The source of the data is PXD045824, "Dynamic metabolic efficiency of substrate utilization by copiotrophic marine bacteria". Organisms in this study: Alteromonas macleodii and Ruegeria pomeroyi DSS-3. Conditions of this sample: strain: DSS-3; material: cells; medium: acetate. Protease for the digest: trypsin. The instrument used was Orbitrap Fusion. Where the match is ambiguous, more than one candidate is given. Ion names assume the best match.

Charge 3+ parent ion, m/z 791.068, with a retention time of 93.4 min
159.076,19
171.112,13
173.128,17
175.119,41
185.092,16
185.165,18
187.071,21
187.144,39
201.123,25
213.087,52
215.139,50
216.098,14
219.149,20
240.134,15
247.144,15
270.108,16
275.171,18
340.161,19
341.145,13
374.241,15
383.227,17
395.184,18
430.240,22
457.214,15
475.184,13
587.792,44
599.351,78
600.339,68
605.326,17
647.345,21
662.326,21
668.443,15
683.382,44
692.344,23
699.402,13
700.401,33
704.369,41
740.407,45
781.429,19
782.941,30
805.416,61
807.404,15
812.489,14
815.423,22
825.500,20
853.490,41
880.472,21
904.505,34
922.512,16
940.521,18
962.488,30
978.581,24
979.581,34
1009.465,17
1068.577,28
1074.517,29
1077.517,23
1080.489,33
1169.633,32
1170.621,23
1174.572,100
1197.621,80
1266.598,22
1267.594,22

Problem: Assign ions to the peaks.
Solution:
y3 +NIK 374.241
y5 +PQ 599.351
y6 +T 700.401
y7 +D 815.423
y8 +F 962.488
y9 +D 1077.517
y10 +P 1174.572
y10^2 587.792
b5 457.214
b7 +II 683.382
b8 +G 740.407
b9 +L 853.490
b10 +S 940.521
b12 +AG 1068.577
b13 +E 1197.621
b10-18 922.512
a13 1169.633
int. SAG 216.098
int. PQN 340.161
int. PDFD 475.184

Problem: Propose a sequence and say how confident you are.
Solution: AGGRDIIGLSAGEPDFDTPQNIK
Match confidence: 99%

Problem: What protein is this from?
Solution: Aminotransferase (aspC-2, Q5LTZ6, Ruegeria pomeroyi), residues 28 to 50.